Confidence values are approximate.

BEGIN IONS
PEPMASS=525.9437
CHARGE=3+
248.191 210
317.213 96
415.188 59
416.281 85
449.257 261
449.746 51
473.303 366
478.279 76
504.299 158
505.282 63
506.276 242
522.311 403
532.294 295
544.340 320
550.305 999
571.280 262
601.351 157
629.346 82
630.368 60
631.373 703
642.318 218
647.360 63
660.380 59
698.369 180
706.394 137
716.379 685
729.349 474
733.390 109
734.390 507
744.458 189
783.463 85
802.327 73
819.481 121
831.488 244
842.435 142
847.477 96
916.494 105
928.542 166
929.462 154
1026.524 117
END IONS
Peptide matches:
  R[Label:13C(6)]ASAGTPSLSAGVS[Phospho]PK[Label:2H(4)] (secure, 99%)
Mods: a heavy SILAC label on R1, phosphorylation on S14 and a SILAC label on K16
Chemical formula: C56[13C]6H105[2H]4N20O25P
Error: +1.9 ppm
Matched intensity: 85%
Bond coverage: 9 of 15
Protein match: Histone-lysine N-methyltransferase, H3 lysine-79 specific (DOT1L, Q8TEK3)
Residues: 1091-1106
Precursor neutral mass: 1574.809 Da
Peak identities: y2+ (248.191) | y3+ (415.188) | y5+ (571.280) | y6+ (642.318) | y7+ (729.349) | y8+ (842.435) | y9+ (929.462) | y10+ (1026.524) | b5+ (449.257) | b6+ (550.305) | b7+ (647.360) | b8+ (734.390) | b9+ (847.477) | y3-H3PO4+ (317.213) | y4-H3PO4+ (416.281) | y5-H3PO4+ (473.303) | y6-H3PO4+ (544.340) | y7-H3PO4+ (631.373) | y8-H3PO4+ (744.458) | y9-H3PO4+ (831.488) | y10-H3PO4+ (928.542) | b6-H2O+ (532.294) | b7-H2O+ (629.346) | b8-H2O+ (716.379) | b10-H2O+ (916.494) | a6+ (522.311) | a8+ (706.394) | a9+ (819.481)

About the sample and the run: The sample was taken from Homo sapiens. The protease here was trypsin. MS used: Q Exactive HF-X. Fragment peaks have been charge-reduced to 1+ wherever their charge could be determined.